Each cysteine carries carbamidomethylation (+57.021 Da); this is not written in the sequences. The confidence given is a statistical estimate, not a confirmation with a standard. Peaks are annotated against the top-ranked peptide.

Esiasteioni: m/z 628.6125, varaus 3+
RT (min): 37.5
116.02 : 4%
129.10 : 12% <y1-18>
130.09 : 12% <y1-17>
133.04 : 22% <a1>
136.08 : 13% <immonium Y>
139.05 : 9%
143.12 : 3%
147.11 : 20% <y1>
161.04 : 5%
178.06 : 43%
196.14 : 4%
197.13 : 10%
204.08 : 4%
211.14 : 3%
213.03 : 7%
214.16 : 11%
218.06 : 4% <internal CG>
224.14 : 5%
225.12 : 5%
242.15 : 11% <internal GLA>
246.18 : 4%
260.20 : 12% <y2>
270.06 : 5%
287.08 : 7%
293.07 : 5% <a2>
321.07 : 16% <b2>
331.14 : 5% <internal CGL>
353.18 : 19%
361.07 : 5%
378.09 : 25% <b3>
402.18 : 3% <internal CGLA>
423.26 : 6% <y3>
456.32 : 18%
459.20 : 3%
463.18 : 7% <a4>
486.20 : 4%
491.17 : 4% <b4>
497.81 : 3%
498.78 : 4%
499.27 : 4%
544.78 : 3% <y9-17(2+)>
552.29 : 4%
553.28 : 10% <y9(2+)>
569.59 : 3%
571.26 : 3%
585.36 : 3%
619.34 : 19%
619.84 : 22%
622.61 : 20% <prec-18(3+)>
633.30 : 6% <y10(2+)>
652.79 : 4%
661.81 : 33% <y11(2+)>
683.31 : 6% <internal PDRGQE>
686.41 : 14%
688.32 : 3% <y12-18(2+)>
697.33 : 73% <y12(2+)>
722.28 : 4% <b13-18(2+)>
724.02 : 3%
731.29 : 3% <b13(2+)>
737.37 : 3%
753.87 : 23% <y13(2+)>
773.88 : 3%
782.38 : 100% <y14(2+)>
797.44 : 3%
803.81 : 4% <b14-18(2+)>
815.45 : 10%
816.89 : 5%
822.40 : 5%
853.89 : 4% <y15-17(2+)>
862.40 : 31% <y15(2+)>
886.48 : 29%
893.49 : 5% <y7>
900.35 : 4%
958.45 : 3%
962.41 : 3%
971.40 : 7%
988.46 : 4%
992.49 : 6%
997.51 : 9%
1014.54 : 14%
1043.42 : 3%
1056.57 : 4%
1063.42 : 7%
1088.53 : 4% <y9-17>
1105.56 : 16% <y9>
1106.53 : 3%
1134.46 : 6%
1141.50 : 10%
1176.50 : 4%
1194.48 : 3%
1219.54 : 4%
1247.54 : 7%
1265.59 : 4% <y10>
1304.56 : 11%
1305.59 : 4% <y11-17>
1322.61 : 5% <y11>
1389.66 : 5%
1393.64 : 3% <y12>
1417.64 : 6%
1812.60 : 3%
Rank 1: CCGLAGCPDRGQEYLK (confident, 99%)
Mods: only the fixed ones
Theoretical neutral mass: 1882.8124 Da
Error: +1.7 ppm
Cleavages seen: 11 of 15
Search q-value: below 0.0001
From protein: Formin FRM1 (FRM1, S8F5G6)
Protein's organism: Toxoplasma gondii

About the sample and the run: Source species: Toxoplasma gondii ME49. The proteins were cleaved with trypsin. The mass spectrometer was Orbitrap Eclipse.